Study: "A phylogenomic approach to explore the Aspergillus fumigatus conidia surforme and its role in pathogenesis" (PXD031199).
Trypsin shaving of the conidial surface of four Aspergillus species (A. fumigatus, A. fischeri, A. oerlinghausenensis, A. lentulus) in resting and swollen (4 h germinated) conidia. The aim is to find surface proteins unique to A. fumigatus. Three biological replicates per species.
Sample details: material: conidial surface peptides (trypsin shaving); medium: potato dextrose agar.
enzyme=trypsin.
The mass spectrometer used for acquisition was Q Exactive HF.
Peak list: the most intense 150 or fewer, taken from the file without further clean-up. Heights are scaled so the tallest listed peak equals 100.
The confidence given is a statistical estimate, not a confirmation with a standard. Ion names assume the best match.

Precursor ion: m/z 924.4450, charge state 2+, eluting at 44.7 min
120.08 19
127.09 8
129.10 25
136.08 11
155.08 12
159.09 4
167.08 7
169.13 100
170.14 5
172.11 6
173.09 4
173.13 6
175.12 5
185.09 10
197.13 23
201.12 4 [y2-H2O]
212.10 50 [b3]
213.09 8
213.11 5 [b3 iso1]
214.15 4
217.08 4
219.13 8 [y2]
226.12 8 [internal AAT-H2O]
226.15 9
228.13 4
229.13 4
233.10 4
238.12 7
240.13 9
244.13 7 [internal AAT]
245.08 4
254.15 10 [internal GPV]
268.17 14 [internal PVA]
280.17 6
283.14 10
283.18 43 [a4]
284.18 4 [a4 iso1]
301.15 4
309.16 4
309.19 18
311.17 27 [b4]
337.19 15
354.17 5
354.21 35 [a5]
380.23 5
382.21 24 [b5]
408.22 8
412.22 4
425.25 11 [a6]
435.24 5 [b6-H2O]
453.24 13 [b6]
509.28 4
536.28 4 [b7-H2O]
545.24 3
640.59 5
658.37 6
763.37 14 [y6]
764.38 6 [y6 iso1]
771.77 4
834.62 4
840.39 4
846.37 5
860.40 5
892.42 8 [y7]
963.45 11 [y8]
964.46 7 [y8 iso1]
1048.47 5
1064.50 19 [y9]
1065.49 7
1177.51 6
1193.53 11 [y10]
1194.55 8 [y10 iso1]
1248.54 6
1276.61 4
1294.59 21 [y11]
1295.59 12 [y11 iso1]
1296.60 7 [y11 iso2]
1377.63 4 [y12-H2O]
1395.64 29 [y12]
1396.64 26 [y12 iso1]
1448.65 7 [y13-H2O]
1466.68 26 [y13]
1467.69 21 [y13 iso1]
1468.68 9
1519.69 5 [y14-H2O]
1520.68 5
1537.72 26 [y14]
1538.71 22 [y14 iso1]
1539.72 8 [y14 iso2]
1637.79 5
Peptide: GGPVAATTETAERQMETV [very high, 99%]
Theoretical neutral mass: 1846.8731 Da; Explained intensity: 55%; Bond coverage: 11 of 17; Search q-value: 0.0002; Measured neutral mass: 1846.875 Da; Residues whose order the peaks leave open: G1-P3, R13-E16, T17-V18